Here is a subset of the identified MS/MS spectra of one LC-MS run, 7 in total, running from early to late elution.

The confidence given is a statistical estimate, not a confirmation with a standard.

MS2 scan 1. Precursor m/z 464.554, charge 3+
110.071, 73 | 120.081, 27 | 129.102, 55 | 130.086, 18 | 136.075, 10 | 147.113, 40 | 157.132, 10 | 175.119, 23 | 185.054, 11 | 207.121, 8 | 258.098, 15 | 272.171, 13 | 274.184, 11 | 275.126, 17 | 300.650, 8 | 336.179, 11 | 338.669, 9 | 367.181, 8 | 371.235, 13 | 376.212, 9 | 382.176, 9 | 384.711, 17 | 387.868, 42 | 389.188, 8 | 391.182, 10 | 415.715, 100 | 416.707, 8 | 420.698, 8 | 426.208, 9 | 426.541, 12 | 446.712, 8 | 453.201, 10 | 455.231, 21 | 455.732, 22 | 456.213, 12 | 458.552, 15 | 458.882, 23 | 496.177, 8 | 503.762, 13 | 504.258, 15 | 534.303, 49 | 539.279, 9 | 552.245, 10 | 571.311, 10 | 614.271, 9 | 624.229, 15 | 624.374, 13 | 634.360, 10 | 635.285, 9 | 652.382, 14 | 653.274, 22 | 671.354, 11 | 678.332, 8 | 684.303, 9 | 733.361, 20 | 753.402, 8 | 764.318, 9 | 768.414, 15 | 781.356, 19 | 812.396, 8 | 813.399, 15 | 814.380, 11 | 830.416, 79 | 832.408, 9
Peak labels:
  175.119 y1
  272.171 y2
  371.235 y3
  534.303 y4
  671.354 y5
  336.179 y5²⁺
  768.414 y6
  384.711 y6²⁺
  387.868 y9³⁺
  426.208 y10³⁺
  496.177 b4
  624.229 b5
  504.258 y8-NH3²⁺
  458.552 p-H2O³⁺
  458.882 p-NH3³⁺
  110.071 H immonium
  136.075 Y immonium
  426.541 y10³⁺ M+1
Best match: DDHQQPHYVPR, 99%

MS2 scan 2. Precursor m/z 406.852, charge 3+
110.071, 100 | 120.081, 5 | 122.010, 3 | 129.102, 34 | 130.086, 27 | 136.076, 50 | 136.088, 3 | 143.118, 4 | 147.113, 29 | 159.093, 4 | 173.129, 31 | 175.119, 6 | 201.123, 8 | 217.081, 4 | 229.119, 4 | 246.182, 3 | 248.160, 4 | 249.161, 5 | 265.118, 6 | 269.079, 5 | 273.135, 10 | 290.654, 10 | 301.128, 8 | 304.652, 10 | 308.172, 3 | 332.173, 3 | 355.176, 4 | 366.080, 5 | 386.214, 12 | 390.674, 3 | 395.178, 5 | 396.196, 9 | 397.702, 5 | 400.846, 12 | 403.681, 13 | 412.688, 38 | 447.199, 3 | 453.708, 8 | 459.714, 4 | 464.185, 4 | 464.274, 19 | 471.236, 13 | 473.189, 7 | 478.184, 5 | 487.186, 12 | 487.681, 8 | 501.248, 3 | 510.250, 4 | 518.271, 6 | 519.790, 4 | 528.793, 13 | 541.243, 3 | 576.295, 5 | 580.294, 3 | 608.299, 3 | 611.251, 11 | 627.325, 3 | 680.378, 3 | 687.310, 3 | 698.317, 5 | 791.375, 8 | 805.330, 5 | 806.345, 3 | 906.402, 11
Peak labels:
  147.113 y1
  246.182 y2
  395.178 y3
  611.251 y5
  805.330 y7
  459.714 y8²⁺
  541.243 y9²⁺
  301.128 b2
  471.236 b4
  608.299 b5
  304.652 b5²⁺
  355.176 b6²⁺
  412.688 b7²⁺
  487.186 b8²⁺
  129.102 y1-H2O
  130.086 y1-NH3
  396.196 b3-H2O
  806.345 b7-H2O
  403.681 b7-H2O²⁺
  478.184 b8-H2O²⁺
  273.135 a2
  386.214 a3
  400.846 p-H2O³⁺
  217.081 internal-TD
  308.172 internal-LGH
  366.080 internal-TDC(mmts)
  110.071 H immonium
  136.076 Y immonium
Best match: HYLGHTDC(mmts)VK, 99%

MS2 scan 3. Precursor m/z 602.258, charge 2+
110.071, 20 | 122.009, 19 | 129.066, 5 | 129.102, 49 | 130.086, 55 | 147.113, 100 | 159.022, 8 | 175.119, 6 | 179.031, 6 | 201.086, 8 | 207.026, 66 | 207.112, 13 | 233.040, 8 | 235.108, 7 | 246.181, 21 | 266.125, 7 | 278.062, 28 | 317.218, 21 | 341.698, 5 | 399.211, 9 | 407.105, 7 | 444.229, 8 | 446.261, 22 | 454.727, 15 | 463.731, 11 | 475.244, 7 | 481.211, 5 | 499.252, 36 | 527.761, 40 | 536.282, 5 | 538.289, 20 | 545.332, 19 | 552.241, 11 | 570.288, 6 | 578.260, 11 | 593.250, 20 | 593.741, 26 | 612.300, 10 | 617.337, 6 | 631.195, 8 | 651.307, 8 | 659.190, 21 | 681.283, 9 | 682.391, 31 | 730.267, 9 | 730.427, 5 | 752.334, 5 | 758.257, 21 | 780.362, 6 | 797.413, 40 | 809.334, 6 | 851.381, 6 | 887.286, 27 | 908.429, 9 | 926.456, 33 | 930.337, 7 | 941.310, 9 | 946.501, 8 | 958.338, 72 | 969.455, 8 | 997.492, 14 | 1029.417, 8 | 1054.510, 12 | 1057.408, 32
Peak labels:
  147.113 y1
  246.181 y2
  317.218 y3
  446.261 y4
  545.332 y5
  682.391 y6
  341.698 y6²⁺
  797.413 y7
  399.211 y7²⁺
  926.456 y8
  463.731 y8²⁺
  997.492 y9
  499.252 y9²⁺
  1054.510 y10
  527.761 y10²⁺
  207.026 b2
  278.062 b3
  407.105 b4
  659.190 b6
  758.257 b7
  958.338 b9
  1057.408 b10
  129.102 y1-H2O
  130.086 y1-NH3
  454.727 y8-H2O²⁺
  122.009 a1
  179.031 a2
  631.195 a6
  730.267 a7
  1029.417 a10
  593.250 p-H2O²⁺
  593.741 p-NH3²⁺
  129.066 internal-GA
  201.086 internal-AE
  110.071 H immonium
Best match: C(mmts)GAEDHVEAVK, 90%

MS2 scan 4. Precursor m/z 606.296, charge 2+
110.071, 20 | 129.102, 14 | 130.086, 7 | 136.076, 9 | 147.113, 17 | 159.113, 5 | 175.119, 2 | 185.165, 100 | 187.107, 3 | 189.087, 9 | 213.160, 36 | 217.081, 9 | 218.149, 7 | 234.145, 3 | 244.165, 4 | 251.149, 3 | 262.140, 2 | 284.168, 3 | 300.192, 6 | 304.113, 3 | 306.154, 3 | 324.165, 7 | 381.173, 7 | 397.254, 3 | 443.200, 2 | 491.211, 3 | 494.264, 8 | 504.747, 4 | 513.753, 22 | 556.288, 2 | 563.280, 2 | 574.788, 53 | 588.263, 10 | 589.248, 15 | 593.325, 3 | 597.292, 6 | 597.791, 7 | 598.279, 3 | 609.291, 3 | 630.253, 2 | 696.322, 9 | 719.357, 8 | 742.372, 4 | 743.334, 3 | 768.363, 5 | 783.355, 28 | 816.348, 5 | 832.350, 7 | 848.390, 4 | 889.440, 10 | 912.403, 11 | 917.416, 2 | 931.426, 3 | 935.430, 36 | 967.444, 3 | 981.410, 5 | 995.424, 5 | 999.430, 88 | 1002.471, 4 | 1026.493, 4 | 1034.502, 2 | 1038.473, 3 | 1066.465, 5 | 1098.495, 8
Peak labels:
  147.113 y1
  234.145 y2
  494.264 y4
  609.291 y5
  696.322 y6
  783.355 y7
  912.403 y8
  999.430 y9
  1098.495 y10
  213.160 b2
  300.192 b3
  129.102 y1-H2O
  130.086 y1-NH3
  719.357 y7-CH4SO
  935.430 y9-CH4SO
  981.410 y9-H2O
  491.211 y9-H2O²⁺
  1034.502 y10-CH4SO
  185.165 a2
  597.292 p-H2O²⁺
  159.113 internal-VS-CO
  187.107 internal-VS
  189.087 internal-SE-CO
  217.081 internal-SE
  304.113 internal-SES
  597.791 p-H2O²⁺ M+1
Best match: LVSESSDIM(ox)SK, 99%

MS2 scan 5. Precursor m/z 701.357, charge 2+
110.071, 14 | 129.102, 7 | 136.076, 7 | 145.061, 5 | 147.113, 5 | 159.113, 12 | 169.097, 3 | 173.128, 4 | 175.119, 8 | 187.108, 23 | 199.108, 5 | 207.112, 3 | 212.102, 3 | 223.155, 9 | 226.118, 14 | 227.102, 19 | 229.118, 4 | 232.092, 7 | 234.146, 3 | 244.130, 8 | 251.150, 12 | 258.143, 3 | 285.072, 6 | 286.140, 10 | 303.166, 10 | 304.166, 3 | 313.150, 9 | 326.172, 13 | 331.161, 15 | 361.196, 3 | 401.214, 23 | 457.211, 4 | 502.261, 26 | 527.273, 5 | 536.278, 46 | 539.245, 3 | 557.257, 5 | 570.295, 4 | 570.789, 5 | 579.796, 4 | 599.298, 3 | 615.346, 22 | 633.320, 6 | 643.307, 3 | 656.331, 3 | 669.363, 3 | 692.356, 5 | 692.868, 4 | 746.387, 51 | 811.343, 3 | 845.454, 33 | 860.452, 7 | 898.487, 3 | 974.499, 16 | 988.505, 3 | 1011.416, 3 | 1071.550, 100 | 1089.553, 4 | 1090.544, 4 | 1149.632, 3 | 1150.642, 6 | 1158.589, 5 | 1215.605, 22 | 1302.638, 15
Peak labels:
  175.119 y1
  401.214 y3
  502.261 y4
  615.346 y5
  746.387 y6
  845.454 y7
  974.499 y8
  1071.550 y9
  536.278 y9²⁺
  1158.589 y10
  579.796 y10²⁺
  1215.605 y11
  1302.638 y12
  187.108 b2
  244.130 b3
  331.161 b4
  557.257 b6
  656.331 b7
  527.273 y9-H2O²⁺
  570.789 y10-H2O²⁺
  599.298 y11-H2O²⁺
  643.307 y12-NH3²⁺
  169.097 b2-H2O
  226.118 b3-H2O
  313.150 b4-H2O
  539.245 b6-H2O
  159.113 a2
  303.166 a4
  692.356 p-H2O²⁺
  145.061 internal-SG
  199.108 internal-TP
  227.102 internal-PE
  229.118 internal-EV
  232.092 internal-SGS
  326.172 internal-PEV
  457.211 internal-PEVM
  570.295 internal-PEVML
Best match: VSGSPEVMLTPER, 99%
Apparently also in the isolation window: C(mmts)YTQNIDTLER/2 at m/z 701.31, with y5 633.320, y7 860.452, y8 988.505, y9 1089.553

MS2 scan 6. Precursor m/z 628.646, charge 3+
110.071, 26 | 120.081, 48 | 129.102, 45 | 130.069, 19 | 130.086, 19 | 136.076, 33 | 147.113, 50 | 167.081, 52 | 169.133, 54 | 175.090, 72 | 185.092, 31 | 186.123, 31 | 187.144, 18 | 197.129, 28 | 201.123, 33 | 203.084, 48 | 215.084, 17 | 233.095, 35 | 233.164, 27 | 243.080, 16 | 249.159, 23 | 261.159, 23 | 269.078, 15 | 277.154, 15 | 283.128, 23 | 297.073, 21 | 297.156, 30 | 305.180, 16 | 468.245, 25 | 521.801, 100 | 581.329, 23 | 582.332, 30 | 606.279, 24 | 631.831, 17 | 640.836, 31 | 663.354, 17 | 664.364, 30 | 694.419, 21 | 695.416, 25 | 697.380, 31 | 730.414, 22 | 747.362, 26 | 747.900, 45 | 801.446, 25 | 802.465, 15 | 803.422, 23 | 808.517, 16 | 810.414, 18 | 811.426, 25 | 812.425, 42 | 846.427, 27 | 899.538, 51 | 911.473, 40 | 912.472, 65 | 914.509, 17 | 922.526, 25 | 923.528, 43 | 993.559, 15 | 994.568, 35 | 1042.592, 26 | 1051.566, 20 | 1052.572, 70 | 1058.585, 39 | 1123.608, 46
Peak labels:
  147.113 y1
  899.538 y8
  640.836 y11²⁺
  697.380 y12²⁺
  747.900 y13²⁺
  812.425 y14²⁺
  129.102 y1-H2O
  130.086 y1-NH3
  631.831 y11-H2O²⁺
  803.422 y14-H2O²⁺
  243.080 b2-H2O
  233.095 a2
  110.071 H immonium
  120.081 F immonium
Best match: EMETLEDHPIFNPAIK, 90%
Apparently also in the isolation window: MAEDLILYGTK/2 at m/z 627.33, with b2 203.084, y3 305.180, y4 468.245, y5 581.329, y6 694.419, y8 922.526, y9 1051.566

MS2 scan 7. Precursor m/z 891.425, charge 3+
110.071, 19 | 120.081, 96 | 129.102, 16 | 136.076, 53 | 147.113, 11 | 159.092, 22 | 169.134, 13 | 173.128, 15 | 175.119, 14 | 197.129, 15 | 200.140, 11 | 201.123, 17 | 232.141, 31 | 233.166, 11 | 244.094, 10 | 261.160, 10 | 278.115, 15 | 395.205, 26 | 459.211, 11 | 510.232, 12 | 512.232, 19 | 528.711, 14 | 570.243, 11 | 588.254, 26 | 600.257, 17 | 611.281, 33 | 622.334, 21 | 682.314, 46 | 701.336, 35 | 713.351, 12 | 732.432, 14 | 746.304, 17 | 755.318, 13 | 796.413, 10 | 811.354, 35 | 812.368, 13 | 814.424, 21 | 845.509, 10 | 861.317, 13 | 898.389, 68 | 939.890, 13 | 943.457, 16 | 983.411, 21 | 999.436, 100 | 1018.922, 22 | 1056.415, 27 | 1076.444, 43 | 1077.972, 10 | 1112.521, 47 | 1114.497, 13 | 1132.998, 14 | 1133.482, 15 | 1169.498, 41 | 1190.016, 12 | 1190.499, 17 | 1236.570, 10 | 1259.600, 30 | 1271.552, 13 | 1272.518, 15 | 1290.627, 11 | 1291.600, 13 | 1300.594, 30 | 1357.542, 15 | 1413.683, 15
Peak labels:
  175.119 y1
  232.141 y2
  395.205 y3
  510.232 y4
  611.281 y5
  682.314 y6
  811.354 y7
  898.389 y8
  999.436 y9
  1112.521 y10
  1259.600 y11
  1236.570 y21²⁺
  201.123 b2
  459.211 b4
  588.254 b5
  701.336 b6
  814.424 b7
  943.457 b8
  1300.594 b11
  1413.683 b12
  570.243 b5-H2O
  796.413 b7-H2O
  173.128 a2
  233.166 internal-LF-CO
  244.094 internal-EN
  261.160 internal-LF
  120.081 F immonium
  136.076 Y immonium
Best match: LSEEEILENQDLFLTSEATDYGR, 99%

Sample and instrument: This one is from Rattus norvegicus. Recorded for this sample: strain: BXH6 recombinant inbred; material: liver; genotype: Tuft1 nonsense mutant. The sample was digested using trypsin. Spectra from Orbitrap Exploris 480, fragmentation method HCD.